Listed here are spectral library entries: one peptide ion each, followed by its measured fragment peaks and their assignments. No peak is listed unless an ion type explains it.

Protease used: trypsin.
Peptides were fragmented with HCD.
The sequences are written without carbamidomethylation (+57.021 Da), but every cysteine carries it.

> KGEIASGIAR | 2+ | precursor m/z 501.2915
> [168.113,4] b2-H2O
> [175.118,18] y1
> [186.122,5] b2
> [215.139,6] internal-EI-CO
> [229.128,6] y2-NH3
> [242.149,5] internal-GIA
> [243.133,15] internal-EI
> [258.144,7] internal-SGI
> [297.155,7] b3-H2O
> [298.138,6] b3-NH3
> [315.166,8] b3
> [492.779,16] prec-NH3++
> [503.293,25] y5
> [574.330,62] y6
> [687.414,35] y7
> [816.455,19] y8
> [873.477,100] y9
Certainty: almost certain

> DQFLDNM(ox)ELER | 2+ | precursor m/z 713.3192
> [175.119,19] y1
> [216.097,6] a2
> [226.082,8] b2-H2O
> [227.066,20] b2-NH3
> [244.093,100] b2
> [304.162,6] y2
> [391.161,27] b3
> [693.322,7] y5
> [743.373,25] y6-CH4SO
> [807.365,23] y6
> [858.391,38] y7-CH4SO
> [922.397,56] y7
> [971.478,27] y8-CH4SO
> [1035.480,38] y8
> [1118.541,38] y9-CH4SO
> [1182.553,32] y9
Certainty: almost certain

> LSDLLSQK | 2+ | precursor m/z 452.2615
> [147.113,100] y1
> [173.129,31] a2
> [183.112,13] b2-H2O
> [201.123,96] b2
> [257.161,6] y2-H2O
> [258.145,14] y2-NH3
> [275.171,13] y2
> [298.139,16] b3-H2O
> [316.151,40] b3
> [342.202,36] internal-DLL
> [345.179,5] y3-NH3
> [362.205,73] y3
> [429.236,13] b4
> [703.399,60] y6
> [772.421,12] y7-H2O
> [790.432,97] y7
Certainty: almost certain